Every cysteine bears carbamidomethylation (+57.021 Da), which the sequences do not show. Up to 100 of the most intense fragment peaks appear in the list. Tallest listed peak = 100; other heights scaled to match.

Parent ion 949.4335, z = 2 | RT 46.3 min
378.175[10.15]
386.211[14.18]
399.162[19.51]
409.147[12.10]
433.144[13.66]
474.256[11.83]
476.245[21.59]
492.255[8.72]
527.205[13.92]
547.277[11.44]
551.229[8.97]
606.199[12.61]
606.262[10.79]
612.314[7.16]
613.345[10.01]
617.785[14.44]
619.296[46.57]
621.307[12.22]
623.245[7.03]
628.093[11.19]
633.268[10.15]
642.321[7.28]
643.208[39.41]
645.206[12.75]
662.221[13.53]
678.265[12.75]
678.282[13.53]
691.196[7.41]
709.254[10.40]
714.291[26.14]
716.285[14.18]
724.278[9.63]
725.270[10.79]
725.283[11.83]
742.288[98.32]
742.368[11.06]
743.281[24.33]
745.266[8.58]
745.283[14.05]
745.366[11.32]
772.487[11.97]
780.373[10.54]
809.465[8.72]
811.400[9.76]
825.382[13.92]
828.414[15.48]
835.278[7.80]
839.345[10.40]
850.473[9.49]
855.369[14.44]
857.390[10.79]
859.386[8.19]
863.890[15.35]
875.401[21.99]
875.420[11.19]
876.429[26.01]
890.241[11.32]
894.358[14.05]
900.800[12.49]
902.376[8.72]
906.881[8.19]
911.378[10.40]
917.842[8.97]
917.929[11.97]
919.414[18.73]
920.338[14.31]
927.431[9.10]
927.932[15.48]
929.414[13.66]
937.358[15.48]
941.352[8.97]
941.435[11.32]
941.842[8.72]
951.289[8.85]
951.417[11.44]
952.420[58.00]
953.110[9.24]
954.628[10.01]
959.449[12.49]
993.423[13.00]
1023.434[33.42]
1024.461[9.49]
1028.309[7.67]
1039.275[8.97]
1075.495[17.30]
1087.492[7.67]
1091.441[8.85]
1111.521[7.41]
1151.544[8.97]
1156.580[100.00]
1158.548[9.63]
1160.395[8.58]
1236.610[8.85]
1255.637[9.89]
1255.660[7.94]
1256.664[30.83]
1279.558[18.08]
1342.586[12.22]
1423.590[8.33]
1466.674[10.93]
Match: TCFSM[Oxidation]VPALQQELDSR
Confidence in the match: uncertain
Not ruled out: none
Neutral mass: 1896.852 Da
Identified fragments: 619.30 is y5+, 875.42 is y7+, 1156.58 is y10+, 1255.66 is y11+, 745.37 is y13++, 409.15 is b3+, 742.29 is b6+, 839.35 is b7+, 1151.54 is b10+, 1279.56 is b11+, 724.28 is b6-H2O+, 714.29 is a6+

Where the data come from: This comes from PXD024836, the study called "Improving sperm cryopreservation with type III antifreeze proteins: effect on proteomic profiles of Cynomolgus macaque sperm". Experimental condition: organism: Macaca fascicularis; material: sperm. Enzymatic digestion was performed using trypsin. These spectra were measured on timsTOF Pro.